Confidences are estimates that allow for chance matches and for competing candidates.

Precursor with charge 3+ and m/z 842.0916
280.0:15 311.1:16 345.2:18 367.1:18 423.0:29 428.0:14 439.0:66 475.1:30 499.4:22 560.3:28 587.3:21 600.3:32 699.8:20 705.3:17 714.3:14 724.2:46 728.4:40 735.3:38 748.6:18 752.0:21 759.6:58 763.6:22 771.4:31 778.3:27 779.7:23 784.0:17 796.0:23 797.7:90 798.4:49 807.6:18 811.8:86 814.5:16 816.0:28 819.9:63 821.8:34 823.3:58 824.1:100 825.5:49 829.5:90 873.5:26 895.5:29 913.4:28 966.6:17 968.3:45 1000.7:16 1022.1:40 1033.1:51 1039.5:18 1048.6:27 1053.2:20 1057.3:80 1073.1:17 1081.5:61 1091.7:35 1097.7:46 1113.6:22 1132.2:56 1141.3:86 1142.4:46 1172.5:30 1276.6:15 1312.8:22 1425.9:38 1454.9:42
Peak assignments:
345.2 → y3 +TPK
1057.3 → y21^2
895.5 → b9
966.6 → b10 +A
1141.3 → b23^2
587.3 → y6-NH3
829.5 → b16-H2O^2
1053.2 → b21-H2O^2
1081.5 → b22-H2O^2
1132.2 → b23-H2O^2
1113.6 → y11 or b11
Proposed peptide: NLALPLDSAAM(ox)ANLTYTSGTTGTPK (high)
Calculated monoisotopic mass: 2523.2527 Da
Organism: Bacillus subtilis
Stretches of unproven order: N1-L4, P5-A9, M11-G22, P24-K25

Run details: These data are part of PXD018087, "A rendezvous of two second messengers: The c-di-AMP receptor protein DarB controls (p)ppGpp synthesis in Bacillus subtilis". organism=Bacillus subtilis subsp. subtilis str. 168. Recorded for this sample: strain: 168; material: affinity pull-down eluate; extract: SDS-PAGE gel band, in-gel trypsin digest. Protease: trypsin. Dissociation method: CID. Fragments were measured at unit resolution, so match them within 0.5 m/z.